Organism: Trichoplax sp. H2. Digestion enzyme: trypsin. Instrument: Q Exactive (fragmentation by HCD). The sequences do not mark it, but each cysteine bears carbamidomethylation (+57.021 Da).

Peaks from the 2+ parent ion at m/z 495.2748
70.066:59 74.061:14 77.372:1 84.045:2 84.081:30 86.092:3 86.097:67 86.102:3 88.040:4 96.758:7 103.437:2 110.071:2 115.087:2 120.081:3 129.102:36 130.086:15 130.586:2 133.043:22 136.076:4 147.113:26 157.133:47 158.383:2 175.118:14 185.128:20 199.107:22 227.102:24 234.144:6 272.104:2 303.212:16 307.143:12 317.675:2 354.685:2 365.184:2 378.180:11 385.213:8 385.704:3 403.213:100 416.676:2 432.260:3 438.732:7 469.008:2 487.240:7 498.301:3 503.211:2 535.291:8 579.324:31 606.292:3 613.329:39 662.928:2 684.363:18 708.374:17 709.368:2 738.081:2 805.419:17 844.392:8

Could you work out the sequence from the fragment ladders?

Neutral mass 988.535 Da (precursor m/z 495.2748, 2+).

y ladder, read from the C-terminal end, beginning with water plus a proton (19.018):
y1 175.118: +156.100 = R
y2 303.212: +128.094 = K
y3 432.260: +129.048 = E
y4 579.324: +147.064 = F
y5 708.374: +129.050 = E
y6 805.419: +97.045 = P
Mass difference, last y ion to MH+: 184.12 = perhaps A + L/I (order unknown)

Partial sequence: [gap 184.12]PEFEKR.

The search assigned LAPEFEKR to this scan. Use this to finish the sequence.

- LA: calculated 184.121, observed 184.12
Calculated mass 988.534 Da; observed 988.535 Da.

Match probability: 99%
Peak assignments:
  175.12 y1
  303.21 y2
  432.26 y3
  579.32 y4
  708.37 y5
  354.69 y5 2+
  805.42 y6
  403.21 y6 2+
  438.73 y7 2+
  185.13 b2
  157.13 a2
  199.11 int PE-CO
  227.10 int PE
  503.21 int PEFE
  70.07 imm. P
  84.05 imm. E-H2O
  84.08 imm. K-NH3
  86.10 imm. L/I
  120.08 imm. F